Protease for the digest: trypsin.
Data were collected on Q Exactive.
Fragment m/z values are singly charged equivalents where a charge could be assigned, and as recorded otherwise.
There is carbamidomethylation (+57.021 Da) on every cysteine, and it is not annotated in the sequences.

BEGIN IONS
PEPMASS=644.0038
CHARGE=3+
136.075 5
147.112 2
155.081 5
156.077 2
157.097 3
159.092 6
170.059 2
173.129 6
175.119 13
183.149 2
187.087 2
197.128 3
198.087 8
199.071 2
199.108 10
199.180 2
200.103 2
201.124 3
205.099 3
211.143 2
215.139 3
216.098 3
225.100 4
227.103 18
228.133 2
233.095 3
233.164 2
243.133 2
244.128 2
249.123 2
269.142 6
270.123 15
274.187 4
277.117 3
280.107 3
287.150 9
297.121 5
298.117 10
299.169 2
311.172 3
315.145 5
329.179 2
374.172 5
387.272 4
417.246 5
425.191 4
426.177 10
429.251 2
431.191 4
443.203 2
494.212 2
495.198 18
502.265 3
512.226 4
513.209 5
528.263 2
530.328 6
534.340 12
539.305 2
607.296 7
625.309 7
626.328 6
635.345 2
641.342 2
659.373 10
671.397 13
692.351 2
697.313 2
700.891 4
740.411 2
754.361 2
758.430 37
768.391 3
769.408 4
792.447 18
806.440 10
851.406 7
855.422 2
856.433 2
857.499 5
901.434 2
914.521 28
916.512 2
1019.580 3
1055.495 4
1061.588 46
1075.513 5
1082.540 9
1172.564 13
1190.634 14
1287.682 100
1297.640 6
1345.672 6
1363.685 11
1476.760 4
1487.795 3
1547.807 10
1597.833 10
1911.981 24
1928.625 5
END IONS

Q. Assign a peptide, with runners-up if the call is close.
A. QWQSLPEFGVSHFIVR
Chance of being right: 99%

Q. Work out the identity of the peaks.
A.
- 1287.682: y11+
- 1061.588: y9+
- 758.430: y6+
- 914.521: y8+
- 227.103: PE internal
- 1190.634: y10+
- 671.397: y5+
- 1172.564: b10+
- 175.119: y1+
- 534.340: y4+
- 426.177: b3-NH3+
- 199.108: PE-CO internal
- 298.117: b2-NH3+
- 1597.833: y14-H2O+
- 287.150: a2+
- 198.087: QS-H2O internal
- 625.309: b5-H2O+
- 851.406: b7-H2O+
- 173.129: SL-CO internal
- 159.092: immonium W
- 513.209: b4-NH3+
- 315.145: b2+
- 374.172: PEF internal
- 857.499: y7+
- 1055.495: b9-H2O+
- 387.272: y3+
- 512.226: b4-H2O+
- 700.891: y12++
- 425.191: b3-H2O+
- 225.100: SH internal
- 431.191: PEFG internal
- 274.187: y2+
- 216.098: QS internal
- 157.097: GV internal
- 205.099: FG internal
- 311.172: QSL-H2O internal
- 1487.795: y13+
- 201.124: SL internal
- 277.117: EF internal
- 635.345: y11-H2O++
- 329.179: QSL internal
- 249.123: EF-CO internal
- 183.149: LP-CO internal
- 211.143: LP internal
- 443.203: b3+
- 244.128: GVS internal
- 740.411: y6-H2O+
- 429.251: y7++

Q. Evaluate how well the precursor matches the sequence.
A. Calc. m/z 644.0038, error -0.1 ppm.

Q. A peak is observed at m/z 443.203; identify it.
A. The identity of the m/z 443.203 peak is b3+: the first 3 residues (QWQ), charge 1+.

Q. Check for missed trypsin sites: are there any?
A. There are none.

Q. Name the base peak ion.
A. m/z 1287.682 represents y11+, namely the last 11 residues (PEFGVSHFIVR), charge 1+.